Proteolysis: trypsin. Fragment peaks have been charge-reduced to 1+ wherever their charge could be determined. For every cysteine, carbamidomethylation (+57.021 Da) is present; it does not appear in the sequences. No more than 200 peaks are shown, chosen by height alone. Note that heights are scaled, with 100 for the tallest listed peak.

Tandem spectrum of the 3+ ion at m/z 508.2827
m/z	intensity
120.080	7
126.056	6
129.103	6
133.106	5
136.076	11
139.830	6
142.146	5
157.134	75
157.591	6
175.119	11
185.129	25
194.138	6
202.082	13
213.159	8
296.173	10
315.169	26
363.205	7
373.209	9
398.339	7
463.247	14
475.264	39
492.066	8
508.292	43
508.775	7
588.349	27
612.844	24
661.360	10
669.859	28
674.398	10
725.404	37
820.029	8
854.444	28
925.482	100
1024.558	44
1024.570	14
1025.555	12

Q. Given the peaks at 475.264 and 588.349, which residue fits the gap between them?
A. A gap of 113.085 fits leucine or isoleucine (L/I), residue mass 113.084.

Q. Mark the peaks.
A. 175.119 y(1) +R; 475.264 y(4) +TAQ; 588.349 y(5) +L; 725.404 y(6) +H; 363.205 y(6)^2+; 854.444 y(7) +E; 925.482 y(8) +A; 463.247 y(8)^2+; 1024.558 y(9) +V; 612.844 y(11)^2+ +SL; 669.859 y(12)^2+ +N; 185.129 b(2) +AL; 661.360 y(12)-NH3^2+; 157.134 a(2); 202.082 internal-NS; 213.159 internal-LV; 315.169 internal-LNS; 1025.555 y(9) isotope

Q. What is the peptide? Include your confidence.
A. ALNSLVAEHLTAQR, almost certain

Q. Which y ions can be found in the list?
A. y1, y4, y5, y6, y7, y8, y9, y11 and y12.

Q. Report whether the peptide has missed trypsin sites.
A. None.

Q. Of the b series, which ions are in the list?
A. b2.